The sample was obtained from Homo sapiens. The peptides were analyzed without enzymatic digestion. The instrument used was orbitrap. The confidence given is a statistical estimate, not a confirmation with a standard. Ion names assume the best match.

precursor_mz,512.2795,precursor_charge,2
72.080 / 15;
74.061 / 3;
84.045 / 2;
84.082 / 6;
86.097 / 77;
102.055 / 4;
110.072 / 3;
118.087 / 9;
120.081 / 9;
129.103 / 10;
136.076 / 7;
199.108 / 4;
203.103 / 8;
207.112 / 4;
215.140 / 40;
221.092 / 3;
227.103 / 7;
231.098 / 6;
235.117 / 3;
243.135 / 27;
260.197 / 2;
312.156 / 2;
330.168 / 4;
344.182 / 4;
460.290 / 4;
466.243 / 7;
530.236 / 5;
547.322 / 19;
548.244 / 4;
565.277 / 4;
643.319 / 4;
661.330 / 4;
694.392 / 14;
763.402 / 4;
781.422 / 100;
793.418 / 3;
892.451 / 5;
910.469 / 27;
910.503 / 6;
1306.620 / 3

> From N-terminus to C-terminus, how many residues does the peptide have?
It contains 9 residues.

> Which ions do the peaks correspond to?
| m/z | ion |
|---|---|
| 72.080 | imm. V |
| 84.045 | imm. E-H2O |
| 86.097 | imm. L/I |
| 102.055 | imm. E |
| 118.087 | y1 |
| 120.081 | imm. F |
| 215.140 | a2 |
| 243.135 | b2 |
| 312.156 | b3-H2O |
| 330.168 | b3 |
| 460.290 | y4 |
| 547.322 | y5 |
| 694.392 | y6 |
| 781.422 | y7 |
| 892.451 | y8-H2O |
| 910.469 | y8 |

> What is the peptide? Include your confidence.
IESFSSRVV
Conf.: 99%
Other candidates: none close

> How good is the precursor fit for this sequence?
Since the calculated m/z is 512.2771, the error works out to +4.7 ppm.

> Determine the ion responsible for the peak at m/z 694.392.
The peak at m/z 694.392 is assigned to y6, which represents the last 6 residues (FSSRVV), charge 1+.

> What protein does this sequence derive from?
Nucleolar protein 56 (NOP56, O00567), residues 264 to 272.

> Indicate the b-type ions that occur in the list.
b2 and b3.